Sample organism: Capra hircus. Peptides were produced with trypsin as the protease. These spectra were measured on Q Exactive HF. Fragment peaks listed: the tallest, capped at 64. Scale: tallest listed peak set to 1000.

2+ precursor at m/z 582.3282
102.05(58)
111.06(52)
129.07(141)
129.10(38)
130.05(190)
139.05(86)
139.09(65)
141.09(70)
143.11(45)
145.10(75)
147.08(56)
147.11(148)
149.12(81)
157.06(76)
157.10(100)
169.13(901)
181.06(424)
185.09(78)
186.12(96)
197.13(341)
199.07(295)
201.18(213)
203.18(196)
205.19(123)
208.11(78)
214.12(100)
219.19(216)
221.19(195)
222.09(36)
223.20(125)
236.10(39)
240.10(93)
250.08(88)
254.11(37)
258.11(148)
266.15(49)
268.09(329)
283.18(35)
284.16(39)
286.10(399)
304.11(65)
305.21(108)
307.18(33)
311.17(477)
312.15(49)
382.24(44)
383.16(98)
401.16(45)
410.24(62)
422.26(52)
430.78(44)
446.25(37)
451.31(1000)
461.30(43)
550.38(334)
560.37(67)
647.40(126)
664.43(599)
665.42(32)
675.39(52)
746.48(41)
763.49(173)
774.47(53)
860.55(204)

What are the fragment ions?
102.05,a1+
130.05,b1+
199.07,b2-H2O+
266.15,int(SPV-H2O)
284.16,int(SPV)
286.10,b3-H2O+
304.11,b3+
311.17,int(PVN)
383.16,b4-H2O+
401.16,b4+
422.26,y5-NH3++
430.78,y5++
451.31,y1+
550.38,y2+
647.40,y3-NH3+
664.43,y3+
763.49,y4+
860.55,y5+

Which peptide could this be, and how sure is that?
{"(+42.01)-SSSPVNVK(+304.21)": "very strong, 99%"}

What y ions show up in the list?
y1, y2, y3, y4 and y5.